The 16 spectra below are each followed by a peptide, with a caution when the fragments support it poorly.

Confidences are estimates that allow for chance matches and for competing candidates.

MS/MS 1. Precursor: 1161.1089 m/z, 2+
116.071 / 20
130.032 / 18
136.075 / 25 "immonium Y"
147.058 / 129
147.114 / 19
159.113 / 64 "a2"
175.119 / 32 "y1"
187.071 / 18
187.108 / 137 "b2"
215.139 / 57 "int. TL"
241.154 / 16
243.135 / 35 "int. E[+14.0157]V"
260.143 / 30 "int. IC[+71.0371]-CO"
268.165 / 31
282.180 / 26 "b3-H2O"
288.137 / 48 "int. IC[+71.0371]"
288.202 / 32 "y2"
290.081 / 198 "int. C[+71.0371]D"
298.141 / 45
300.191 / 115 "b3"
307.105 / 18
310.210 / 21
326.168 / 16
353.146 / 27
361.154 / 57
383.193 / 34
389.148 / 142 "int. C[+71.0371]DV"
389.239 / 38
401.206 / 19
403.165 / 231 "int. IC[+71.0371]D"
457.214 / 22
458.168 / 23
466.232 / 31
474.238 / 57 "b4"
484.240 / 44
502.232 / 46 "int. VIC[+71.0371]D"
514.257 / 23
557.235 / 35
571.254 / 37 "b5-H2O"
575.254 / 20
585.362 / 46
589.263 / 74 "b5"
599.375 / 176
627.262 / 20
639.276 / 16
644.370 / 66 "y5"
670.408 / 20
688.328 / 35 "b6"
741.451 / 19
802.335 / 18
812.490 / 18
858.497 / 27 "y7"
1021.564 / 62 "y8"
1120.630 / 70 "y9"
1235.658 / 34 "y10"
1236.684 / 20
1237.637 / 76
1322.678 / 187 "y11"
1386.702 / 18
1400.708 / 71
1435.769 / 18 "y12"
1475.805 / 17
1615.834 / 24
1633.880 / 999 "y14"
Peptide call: SVIC[+71.0371]DVPTLSDVYTINE[+14.0157]VLR
Certainty: 40%
Next best: other (60%)

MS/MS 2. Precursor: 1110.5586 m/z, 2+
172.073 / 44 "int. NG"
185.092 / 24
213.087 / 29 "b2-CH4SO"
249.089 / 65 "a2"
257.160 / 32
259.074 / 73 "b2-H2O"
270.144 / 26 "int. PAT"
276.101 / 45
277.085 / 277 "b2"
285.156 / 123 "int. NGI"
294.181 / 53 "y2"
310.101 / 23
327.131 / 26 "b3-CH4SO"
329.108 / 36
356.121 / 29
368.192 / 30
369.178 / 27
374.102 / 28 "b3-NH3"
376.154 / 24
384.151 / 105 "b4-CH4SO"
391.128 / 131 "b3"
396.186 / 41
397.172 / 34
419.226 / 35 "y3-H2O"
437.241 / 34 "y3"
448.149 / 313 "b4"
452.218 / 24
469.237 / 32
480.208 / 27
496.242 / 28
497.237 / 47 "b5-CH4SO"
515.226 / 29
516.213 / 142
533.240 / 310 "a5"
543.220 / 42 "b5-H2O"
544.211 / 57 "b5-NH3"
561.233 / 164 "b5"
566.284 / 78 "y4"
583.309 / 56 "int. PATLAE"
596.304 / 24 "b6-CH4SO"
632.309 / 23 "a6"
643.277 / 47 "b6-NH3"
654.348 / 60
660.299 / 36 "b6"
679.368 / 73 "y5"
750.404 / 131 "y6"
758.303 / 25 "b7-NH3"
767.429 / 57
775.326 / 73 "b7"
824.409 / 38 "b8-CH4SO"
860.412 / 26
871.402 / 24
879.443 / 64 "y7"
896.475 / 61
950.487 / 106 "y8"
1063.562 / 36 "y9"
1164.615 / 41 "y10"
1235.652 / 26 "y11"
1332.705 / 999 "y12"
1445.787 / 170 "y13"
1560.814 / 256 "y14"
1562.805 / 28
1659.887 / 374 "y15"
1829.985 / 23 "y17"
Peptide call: M(+15.99)ENGIVDLPATLAEALEE(+14.02)FK
Certainty: 90%

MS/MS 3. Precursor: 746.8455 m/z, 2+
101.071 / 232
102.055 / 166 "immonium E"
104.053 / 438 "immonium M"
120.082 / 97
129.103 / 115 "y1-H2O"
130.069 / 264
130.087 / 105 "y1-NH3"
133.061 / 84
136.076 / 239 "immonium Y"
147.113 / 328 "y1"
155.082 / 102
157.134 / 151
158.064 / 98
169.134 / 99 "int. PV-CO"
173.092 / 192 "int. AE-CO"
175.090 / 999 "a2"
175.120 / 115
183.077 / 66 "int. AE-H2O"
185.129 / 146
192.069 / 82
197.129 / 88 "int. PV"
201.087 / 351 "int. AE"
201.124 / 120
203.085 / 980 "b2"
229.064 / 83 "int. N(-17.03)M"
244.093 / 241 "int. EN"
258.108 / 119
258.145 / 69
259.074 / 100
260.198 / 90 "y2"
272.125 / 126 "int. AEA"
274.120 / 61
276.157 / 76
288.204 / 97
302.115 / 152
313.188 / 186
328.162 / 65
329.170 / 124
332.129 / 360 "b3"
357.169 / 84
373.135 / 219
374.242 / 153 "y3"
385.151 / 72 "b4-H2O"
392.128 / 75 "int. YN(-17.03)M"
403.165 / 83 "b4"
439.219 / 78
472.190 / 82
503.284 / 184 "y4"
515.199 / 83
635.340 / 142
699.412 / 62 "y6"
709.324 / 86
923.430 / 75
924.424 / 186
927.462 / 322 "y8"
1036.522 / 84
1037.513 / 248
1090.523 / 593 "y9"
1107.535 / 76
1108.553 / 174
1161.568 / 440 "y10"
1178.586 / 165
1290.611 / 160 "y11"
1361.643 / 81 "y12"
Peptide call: MAEAYN(-17.03)MPVENIK
Certainty: 70%
Next best: other (30%)

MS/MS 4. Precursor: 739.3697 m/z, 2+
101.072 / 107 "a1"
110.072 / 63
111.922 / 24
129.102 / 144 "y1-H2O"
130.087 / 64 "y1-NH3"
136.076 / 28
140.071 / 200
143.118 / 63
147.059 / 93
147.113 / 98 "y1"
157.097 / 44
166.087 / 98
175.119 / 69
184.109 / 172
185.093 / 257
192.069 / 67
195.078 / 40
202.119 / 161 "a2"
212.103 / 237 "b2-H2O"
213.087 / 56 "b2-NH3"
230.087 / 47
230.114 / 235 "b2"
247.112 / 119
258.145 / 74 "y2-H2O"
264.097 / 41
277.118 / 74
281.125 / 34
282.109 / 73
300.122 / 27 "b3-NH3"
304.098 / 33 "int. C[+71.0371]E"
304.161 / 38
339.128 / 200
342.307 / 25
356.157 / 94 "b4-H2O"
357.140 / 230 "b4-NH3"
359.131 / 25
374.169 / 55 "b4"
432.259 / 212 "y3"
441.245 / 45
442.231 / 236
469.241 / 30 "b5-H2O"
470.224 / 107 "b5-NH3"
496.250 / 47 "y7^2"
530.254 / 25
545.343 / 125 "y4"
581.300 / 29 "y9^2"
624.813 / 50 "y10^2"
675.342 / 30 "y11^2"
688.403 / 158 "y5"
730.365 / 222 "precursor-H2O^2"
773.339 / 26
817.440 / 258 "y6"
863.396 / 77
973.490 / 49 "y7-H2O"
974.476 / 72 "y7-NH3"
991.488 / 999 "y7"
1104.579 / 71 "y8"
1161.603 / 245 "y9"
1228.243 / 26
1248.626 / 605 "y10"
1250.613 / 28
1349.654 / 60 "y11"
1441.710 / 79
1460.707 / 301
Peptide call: QTSGIC[+71.0371]EE[+14.0157]LREK
Certainty: 40%
Next best: other (60%)

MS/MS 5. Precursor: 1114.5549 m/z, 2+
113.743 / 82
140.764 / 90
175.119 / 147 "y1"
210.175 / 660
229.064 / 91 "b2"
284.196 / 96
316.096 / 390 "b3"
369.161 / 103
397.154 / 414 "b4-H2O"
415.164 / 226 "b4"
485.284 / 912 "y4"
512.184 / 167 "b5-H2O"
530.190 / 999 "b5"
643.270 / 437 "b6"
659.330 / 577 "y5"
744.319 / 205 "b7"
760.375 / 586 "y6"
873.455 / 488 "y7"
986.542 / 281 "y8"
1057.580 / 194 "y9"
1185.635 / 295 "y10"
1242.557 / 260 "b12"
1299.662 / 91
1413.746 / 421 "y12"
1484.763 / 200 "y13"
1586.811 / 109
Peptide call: MN[-17.0265]SVDLTADLQALLTC[+71.0371]PNVR
Certainty: 35%
Next best: other (65%)

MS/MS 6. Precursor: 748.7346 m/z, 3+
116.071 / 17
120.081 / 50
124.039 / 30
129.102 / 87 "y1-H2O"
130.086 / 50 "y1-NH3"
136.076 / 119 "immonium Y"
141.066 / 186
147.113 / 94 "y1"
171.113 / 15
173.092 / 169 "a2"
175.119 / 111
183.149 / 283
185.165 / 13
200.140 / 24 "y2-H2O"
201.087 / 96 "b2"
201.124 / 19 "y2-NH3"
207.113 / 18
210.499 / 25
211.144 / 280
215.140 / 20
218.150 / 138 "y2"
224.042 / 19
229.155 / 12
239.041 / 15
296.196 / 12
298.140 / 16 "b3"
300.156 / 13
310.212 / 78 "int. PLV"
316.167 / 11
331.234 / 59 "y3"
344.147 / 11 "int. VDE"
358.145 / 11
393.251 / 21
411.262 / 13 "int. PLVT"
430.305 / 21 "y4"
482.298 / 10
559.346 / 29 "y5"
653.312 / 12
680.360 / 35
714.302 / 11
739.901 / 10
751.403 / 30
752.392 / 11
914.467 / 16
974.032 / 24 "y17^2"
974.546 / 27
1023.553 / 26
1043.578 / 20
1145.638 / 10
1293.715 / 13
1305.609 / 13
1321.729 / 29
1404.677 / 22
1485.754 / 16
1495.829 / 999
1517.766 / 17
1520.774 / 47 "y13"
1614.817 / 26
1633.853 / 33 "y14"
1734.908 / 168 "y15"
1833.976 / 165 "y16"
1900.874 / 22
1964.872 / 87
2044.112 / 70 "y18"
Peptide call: GE(+14.02)PLVTLYANRENVDEVIAK
Certainty: 90%

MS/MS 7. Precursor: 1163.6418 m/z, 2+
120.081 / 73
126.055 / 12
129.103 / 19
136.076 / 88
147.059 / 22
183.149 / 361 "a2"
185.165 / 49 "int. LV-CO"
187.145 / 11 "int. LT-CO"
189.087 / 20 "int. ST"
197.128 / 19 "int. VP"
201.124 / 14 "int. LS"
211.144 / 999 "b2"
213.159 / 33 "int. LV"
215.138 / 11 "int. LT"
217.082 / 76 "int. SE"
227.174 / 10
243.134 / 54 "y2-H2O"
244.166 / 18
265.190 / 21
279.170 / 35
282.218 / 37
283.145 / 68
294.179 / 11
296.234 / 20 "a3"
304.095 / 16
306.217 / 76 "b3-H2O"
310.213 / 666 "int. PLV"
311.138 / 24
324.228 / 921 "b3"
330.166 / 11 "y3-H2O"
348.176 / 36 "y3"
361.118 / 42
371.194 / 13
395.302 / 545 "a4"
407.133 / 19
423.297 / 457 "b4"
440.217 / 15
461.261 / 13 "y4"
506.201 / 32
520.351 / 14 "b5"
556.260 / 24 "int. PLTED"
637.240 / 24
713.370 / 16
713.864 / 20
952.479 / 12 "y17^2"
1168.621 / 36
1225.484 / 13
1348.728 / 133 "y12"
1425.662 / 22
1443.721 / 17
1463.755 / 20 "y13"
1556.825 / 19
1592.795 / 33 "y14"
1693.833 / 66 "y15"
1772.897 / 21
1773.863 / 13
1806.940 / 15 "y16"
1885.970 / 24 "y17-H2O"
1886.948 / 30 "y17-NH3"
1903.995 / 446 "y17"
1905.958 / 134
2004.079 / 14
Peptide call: LPLVPLTEDE(+14.02)RLSLSSTISEL
Certainty: 50%
Next best: LPLVPLTEDER(+14.02)LSLSSTISEL (35%); other (15%)

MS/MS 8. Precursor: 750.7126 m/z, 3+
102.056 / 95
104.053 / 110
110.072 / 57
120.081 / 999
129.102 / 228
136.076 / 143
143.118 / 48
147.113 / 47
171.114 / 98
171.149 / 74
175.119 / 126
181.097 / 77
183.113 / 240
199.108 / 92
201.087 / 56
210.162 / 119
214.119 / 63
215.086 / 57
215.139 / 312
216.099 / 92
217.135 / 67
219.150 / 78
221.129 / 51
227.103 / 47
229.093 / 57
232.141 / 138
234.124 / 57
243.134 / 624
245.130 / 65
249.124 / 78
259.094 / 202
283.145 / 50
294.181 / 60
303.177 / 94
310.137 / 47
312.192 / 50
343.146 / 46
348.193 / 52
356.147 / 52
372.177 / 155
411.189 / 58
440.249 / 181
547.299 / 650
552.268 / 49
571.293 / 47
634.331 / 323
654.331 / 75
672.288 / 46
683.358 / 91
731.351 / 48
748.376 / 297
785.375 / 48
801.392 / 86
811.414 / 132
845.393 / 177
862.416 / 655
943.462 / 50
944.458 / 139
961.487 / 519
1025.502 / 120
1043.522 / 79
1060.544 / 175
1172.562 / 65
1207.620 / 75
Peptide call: unknown

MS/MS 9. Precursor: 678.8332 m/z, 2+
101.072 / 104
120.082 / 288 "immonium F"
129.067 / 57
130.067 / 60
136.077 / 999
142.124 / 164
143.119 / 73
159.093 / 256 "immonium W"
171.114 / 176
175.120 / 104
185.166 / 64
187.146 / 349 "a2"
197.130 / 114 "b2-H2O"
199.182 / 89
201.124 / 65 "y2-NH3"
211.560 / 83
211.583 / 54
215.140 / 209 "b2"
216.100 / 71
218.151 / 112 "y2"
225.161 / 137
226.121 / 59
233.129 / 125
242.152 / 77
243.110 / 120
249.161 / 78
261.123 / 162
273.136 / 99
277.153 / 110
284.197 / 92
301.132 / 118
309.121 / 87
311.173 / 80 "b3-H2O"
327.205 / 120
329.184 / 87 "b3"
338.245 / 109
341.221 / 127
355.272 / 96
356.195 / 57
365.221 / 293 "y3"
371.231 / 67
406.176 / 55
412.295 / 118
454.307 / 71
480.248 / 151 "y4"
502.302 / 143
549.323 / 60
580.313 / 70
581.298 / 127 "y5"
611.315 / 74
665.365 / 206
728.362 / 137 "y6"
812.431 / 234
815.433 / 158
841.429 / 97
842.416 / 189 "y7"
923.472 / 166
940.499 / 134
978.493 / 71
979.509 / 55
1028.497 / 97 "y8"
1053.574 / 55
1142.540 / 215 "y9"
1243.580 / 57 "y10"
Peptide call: ITNWNFTN(+0.98)FAK
Certainty: 99%

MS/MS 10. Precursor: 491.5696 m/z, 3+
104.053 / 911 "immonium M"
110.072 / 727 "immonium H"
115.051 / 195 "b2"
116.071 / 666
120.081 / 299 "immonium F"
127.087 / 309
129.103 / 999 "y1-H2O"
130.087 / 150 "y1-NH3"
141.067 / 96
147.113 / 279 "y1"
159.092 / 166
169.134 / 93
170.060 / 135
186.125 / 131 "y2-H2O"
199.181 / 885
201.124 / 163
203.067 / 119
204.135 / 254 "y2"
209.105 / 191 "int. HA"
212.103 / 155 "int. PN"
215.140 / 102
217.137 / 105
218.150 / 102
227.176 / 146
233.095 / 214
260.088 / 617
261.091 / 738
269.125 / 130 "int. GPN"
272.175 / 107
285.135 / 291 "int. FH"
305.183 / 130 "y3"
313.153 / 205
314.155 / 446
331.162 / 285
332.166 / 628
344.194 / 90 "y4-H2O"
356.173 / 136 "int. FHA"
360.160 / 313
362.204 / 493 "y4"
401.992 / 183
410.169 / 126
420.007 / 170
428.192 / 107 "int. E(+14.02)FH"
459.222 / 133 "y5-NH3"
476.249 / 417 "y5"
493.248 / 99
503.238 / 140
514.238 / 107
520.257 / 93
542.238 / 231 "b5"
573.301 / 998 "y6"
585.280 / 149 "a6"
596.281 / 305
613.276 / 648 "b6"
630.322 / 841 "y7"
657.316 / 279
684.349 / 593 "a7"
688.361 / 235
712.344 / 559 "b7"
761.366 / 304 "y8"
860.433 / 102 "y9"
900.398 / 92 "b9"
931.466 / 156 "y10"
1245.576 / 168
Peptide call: GGE(+14.02)FHAVMGPNGTGK
Certainty: 85%
Next best: other (15%)

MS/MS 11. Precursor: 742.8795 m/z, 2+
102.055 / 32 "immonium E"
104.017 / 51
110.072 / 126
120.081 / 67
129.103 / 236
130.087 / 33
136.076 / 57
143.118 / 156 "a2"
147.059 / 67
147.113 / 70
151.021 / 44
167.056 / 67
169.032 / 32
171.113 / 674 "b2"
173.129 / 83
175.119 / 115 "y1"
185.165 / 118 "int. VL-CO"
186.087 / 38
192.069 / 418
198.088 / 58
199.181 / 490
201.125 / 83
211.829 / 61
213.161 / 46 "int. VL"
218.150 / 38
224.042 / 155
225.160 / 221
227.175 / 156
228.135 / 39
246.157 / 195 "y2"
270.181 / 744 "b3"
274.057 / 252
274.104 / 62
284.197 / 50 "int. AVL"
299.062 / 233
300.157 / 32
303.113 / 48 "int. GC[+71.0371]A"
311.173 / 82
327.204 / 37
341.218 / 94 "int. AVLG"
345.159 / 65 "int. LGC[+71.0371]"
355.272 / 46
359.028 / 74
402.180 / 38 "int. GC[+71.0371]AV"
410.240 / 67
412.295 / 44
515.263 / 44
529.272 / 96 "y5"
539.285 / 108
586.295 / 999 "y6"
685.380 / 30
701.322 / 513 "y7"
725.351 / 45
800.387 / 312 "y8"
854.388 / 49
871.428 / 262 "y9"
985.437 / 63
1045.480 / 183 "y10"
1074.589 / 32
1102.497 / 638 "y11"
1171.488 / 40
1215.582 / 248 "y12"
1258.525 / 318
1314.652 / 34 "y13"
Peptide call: VAVLGC[+71.0371]AVN[+0.9840]GPGEAR
Certainty: 90%

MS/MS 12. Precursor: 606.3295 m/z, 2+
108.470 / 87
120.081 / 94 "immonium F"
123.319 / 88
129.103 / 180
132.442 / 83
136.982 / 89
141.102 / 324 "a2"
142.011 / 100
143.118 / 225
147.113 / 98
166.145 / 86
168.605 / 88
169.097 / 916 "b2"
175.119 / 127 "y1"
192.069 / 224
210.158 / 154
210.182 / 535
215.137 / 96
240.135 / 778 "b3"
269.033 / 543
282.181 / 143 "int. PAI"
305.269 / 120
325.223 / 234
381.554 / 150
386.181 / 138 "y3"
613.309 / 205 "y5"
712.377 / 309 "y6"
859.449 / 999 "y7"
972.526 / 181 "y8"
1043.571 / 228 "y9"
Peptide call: APAIFVVQN(-17.03)NR
Certainty: 35%
Next best: APAIFVVQNN(-17.03)R (35%); other (30%)

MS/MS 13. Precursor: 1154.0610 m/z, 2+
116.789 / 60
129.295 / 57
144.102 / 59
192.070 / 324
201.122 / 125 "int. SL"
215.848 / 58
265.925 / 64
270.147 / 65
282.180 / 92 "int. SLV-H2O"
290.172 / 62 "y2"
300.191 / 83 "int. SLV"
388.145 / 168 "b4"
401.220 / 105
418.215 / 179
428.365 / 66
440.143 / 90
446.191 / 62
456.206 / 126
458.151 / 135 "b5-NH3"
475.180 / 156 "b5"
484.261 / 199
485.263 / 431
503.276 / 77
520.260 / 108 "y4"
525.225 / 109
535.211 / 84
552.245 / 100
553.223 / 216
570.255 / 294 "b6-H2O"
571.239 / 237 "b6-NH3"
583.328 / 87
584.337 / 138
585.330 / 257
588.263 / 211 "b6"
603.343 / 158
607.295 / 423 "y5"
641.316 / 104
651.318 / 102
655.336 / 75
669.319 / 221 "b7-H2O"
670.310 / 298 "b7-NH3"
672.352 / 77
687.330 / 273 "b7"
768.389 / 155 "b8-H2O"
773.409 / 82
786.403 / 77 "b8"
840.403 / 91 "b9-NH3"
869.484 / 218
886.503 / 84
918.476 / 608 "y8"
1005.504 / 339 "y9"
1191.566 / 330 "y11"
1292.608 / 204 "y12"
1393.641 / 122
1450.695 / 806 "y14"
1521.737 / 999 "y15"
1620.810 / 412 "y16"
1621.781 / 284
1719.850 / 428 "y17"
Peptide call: NGTDSLVVAGTTGESPTLSTEE(+14.02)K
Certainty: 85%
Next best: NGTDSLVVAGTTGESPTLSTE(+14.02)EK (5%)

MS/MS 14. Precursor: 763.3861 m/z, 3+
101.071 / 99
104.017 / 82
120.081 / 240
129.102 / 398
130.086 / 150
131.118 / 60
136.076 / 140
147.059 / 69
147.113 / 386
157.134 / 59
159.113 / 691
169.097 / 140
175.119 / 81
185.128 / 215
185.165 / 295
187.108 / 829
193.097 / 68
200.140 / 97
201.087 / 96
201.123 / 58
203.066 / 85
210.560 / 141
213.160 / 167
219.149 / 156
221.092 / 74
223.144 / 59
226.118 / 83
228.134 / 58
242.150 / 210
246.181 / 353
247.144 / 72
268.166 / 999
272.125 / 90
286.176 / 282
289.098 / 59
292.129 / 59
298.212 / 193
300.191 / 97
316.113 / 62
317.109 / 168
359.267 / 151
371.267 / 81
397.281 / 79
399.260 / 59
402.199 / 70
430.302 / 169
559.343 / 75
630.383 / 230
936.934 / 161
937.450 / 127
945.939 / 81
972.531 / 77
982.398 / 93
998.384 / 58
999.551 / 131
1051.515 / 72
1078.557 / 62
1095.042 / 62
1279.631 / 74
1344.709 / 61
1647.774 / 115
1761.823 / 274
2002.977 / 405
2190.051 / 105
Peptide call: none found

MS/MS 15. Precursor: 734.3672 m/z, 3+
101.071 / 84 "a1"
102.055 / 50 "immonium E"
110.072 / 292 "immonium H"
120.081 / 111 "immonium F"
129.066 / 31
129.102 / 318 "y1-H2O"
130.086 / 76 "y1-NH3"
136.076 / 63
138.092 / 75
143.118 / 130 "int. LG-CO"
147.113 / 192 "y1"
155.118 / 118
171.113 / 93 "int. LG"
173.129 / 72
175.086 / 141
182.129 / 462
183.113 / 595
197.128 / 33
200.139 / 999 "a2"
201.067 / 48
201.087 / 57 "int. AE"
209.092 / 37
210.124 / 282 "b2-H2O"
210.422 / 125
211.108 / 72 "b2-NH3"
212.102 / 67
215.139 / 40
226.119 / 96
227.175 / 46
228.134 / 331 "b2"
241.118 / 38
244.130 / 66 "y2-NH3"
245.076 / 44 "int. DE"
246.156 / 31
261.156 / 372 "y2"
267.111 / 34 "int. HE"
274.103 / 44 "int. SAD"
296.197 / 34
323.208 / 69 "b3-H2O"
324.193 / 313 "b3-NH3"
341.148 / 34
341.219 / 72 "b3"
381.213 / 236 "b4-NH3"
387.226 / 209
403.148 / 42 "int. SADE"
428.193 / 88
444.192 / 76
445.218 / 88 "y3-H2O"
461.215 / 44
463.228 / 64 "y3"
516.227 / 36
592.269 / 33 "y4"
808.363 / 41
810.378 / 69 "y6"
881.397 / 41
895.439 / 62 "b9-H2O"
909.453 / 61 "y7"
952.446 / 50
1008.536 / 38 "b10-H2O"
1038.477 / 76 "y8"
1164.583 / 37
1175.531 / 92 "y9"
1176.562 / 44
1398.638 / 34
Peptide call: QVLGLSADELHEVFAEW(+15.99)NK
Certainty: 90%

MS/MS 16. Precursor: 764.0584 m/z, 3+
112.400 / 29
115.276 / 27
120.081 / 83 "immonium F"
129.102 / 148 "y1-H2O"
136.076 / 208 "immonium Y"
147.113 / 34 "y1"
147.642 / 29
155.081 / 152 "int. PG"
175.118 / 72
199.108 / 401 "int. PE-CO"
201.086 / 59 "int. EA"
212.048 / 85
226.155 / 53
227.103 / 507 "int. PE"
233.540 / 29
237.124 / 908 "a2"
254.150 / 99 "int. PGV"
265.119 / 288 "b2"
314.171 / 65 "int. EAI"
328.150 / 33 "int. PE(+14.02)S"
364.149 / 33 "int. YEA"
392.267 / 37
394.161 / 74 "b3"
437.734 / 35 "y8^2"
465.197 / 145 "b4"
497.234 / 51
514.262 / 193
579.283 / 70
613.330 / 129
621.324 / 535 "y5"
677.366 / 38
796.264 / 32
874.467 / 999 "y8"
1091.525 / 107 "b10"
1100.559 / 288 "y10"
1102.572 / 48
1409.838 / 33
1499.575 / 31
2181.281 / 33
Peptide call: TYEAIVKGDNVPEPGVPE(+14.02)SFK
Certainty: 35%
Next best: other (65%)

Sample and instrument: Source organism: Bacillus subtilis subsp. subtilis str. 168. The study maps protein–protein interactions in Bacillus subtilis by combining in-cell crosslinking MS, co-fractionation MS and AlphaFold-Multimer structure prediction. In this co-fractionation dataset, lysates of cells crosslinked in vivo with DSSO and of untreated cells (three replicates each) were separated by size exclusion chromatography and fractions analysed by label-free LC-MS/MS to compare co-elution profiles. The enzyme used for digestion was trypsin. Instrument used: Q Exactive.